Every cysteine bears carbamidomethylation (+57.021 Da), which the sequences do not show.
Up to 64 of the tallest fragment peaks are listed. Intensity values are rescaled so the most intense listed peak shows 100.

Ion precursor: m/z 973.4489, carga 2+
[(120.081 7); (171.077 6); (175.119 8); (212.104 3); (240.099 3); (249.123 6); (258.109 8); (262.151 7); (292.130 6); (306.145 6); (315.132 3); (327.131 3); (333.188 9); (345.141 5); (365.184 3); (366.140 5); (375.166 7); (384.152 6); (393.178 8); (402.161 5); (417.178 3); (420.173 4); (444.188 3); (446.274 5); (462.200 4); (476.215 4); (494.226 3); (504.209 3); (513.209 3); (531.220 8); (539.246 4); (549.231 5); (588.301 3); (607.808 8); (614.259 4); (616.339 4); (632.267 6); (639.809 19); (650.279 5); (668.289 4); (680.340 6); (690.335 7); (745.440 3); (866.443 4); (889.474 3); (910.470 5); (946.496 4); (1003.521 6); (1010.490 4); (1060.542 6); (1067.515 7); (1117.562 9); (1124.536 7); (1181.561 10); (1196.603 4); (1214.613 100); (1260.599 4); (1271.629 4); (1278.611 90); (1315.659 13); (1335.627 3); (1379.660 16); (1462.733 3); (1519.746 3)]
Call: SSTSGFTPGGGGSSVSM[+15.9949]IASR [firm, 99%]
Monoisotopic mass: 1944.8847 Da
Precursor mass error: -0.8 ppm
Explained intensity: 81%
From protein: Nuclear autoantigenic sperm protein (NASP, P49321)
Location: 677-697
Neutral mass: 1944.883 Da
Stretches of unproven order: S1-G5, G12-S13, S14-V15, S16-M17
Peak identities: 120.08 Imm-F | 175.12 y1 | 212.10 internal PGG | 249.12 internal FT | 258.11 b3-H2O | 262.15 y2 | 292.13 internal SGF | 306.15 internal GFT | 333.19 y3 | 345.14 b4-H2O | 393.18 internal TSGF | 402.16 b5-H2O | 420.17 b5 | 446.27 y4 | 549.23 b6-H2O | 607.81 y14-CH4SO^2 | 616.34 y6-CH4SO | 639.81 y14^2 | 650.28 b7-H2O | 668.29 b7 | 680.34 y6 | 690.34 y15^2 | 866.44 y8 | 889.47 y9-CH4SO | 946.50 y10-CH4SO | 1003.52 y11-CH4SO | 1010.49 y10 | 1060.54 y12-CH4SO | 1067.52 y11 | 1117.56 y13-CH4SO | 1124.54 y12 | 1181.56 y13 | 1214.61 y14-CH4SO | 1260.60 y14-H2O | 1278.61 y14 | 1315.66 y15-CH4SO | 1379.66 y15 | 1462.73 y16-CH4SO | 1519.75 y17-CH4SO

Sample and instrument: Source species: Homo sapiens. Recorded for this sample: clinical group: histologically normal; time: fetal; material: heart; extract: basic reversed-phase peptide fractionation; method: basic reversed-phase fractionation, LTQ Orbitrap Elite; fraction: 01. Fragmentation was done with HCD.